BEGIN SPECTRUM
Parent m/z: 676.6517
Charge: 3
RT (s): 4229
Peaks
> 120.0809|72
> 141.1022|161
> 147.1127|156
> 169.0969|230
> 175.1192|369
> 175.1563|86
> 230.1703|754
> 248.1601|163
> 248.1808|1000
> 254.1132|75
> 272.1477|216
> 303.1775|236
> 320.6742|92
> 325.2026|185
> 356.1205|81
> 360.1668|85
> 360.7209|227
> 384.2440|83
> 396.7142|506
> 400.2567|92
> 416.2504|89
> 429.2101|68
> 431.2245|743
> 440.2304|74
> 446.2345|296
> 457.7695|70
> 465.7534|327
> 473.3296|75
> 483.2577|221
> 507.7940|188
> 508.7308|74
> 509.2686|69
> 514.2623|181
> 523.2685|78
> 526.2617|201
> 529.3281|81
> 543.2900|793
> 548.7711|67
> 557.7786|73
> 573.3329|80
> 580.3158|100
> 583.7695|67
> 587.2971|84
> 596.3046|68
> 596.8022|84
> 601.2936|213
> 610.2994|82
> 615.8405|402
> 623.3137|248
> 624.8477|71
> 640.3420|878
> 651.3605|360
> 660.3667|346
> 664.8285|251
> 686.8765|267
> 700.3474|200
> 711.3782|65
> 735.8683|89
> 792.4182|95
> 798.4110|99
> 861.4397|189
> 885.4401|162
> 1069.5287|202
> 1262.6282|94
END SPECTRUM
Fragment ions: 175.1192 (y1+), 446.2345 (y4+), 543.2900 (y5+), 272.1477 (y5++), 640.3420 (y6+), 320.6742 (y6++), 711.3782 (y7+), 798.4110 (y8+), 885.4401 (y9+), 1069.5287 (y11+), 792.4182 (b5+), 396.7142 (b5++), 429.2101 (y4-NH3+), 526.2617 (y5-NH3+), 623.3137 (y6-NH3+), 573.3329 (b3-NH3+), 660.3667 (b4-NH3+), 861.4397 (b6-H3PO4+), 431.2245 (b6-H3PO4++), 523.2685 (b8-H3PO4++), 610.2994 (b10-H3PO4++), 141.1022 (AP-CO internal), 169.0969 (AP internal), 120.0809 (immonium F), 230.1703 (tag ion)
Assignment: [+229.1629]-RGFSDS[+79.9663]PSSSAPPPSSR
Reliability: 99%
Modifications: a TMT 6/10/11-plex tag on the N-terminus and phosphorylation on S6
Molecular formula: C79[13C]4H132N24[15N]O32P
Monoisotopic mass: 2026.9312 Da
Intensity explained: 52%
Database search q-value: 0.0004
Measured neutral mass: 2026.933 Da

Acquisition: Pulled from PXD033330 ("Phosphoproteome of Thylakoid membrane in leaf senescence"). Taxon: Arabidopsis thaliana. Thylakoid membrane proteins digested, TMT 6-plex labelled, mid-pH RPLC fractionated (24 concatenated fractions, 12 combined for Fe3+-NTA IMAC phosphopeptide enrichment); nanoLC (100 cm C18, 240 min gradient) Q Exactive HCD data-dependent acquisition. Sample conditions: material: leaf thylakoid membrane; extract: phosphopeptides (Fe3+-NTA IMAC enrichment); fraction: 03. Digestion: trypsin. For these measurements the instrument was Q Exactive.